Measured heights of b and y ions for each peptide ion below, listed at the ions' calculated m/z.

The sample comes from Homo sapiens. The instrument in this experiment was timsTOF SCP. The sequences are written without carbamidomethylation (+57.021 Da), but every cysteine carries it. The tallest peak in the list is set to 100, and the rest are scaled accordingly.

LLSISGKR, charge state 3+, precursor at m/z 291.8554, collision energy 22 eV
280.679 ... 12 (y5(2+)), 303.214 ... 7 (y2), 324.195 ... 19 (y6(2+))
360.235 ... 10 (y3), 447.267 ... 100 (y4), 560.352 ... 28 (y5)
647.383 ... 49 (y6)

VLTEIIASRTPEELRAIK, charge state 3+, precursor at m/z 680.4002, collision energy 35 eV
260.197 ... 47 (y2), 314.207 ... 25 (b3), 443.250 ... 48 (b4)
556.334 ... 47 (b5), 600.419 ... 46 (y5), 606.857 ... 5 (y10(2+))
650.373 ... 55 (y11(2+)), 669.418 ... 62 (b6), 685.891 ... 100 (y12(2+))
729.462 ... 11 (y6), 742.433 ... 52 (y13(2+)), 798.975 ... 30 (y14(2+))
863.497 ... 50 (y15(2+)), 914.020 ... 54 (y16(2+)), 955.557 ... 42 (y8)
970.562 ... 84 (y17(2+))

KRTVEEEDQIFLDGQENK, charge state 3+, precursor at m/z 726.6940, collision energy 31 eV
494.241 ... 37 (b8(2+)), 532.275 ... 41 (y9(2+)), 558.270 ... 50 (b9(2+))
575.278 ... 26 (y5), 596.304 ... 45 (y10(2+)), 614.362 ... 11 (b5)
614.812 ... 100 (b10(2+)), 688.346 ... 45 (b11(2+)), 690.305 ... 31 (y6)
743.405 ... 23 (b6), 802.402 ... 25 (b13(2+)), 803.389 ... 26 (y7)
872.447 ... 3 (b7), 950.458 ... 21 (y8), 959.463 ... 30 (b16(2+))
987.474 ... 34 (b8), 1016.485 ... 32 (b17(2+)), 1063.542 ... 6 (y9)
1115.533 ... 27 (b9)

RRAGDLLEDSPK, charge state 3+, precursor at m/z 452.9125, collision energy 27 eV
244.166 ... 41 (y2), 278.651 ... 69 (b5(2+)), 331.198 ... 32 (y3)
391.735 ... 62 (b7(2+)), 456.257 ... 93 (b8(2+)), 513.770 ... 100 (b9(2+))
556.295 ... 29 (b5), 557.286 ... 56 (b10(2+)), 575.267 ... 46 (y5)
688.351 ... 22 (y6), 782.463 ... 32 (b7), 801.435 ... 14 (y7)

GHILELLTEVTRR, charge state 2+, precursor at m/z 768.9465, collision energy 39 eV
308.172 ... 100 (b3), 331.220 ... 45 (y2), 550.298 ... 68 (b5)
660.379 ... 72 (y5), 663.382 ... 7 (b6), 761.426 ... 77 (y6)
776.466 ... 63 (b7), 874.510 ... 49 (y7), 987.595 ... 55 (y8)
1116.637 ... 46 (y9), 1362.774 ... 40 (b12)

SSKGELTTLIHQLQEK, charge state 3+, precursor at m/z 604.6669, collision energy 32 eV
276.155 ... 82 (y2), 360.188 ... 100 (b4), 391.711 ... 37 (y6(2+))
404.214 ... 65 (y3), 459.251 ... 58 (b9(2+)), 489.230 ... 53 (b5)
517.298 ... 49 (y4), 645.357 ... 31 (y5), 703.362 ... 26 (b7)
726.906 ... 44 (y12(2+)), 782.416 ... 51 (y6), 804.410 ... 52 (b8)
895.500 ... 31 (y7), 917.494 ... 12 (b9), 1008.584 ... 33 (y8)
1109.631 ... 35 (y9), 1323.763 ... 30 (y11)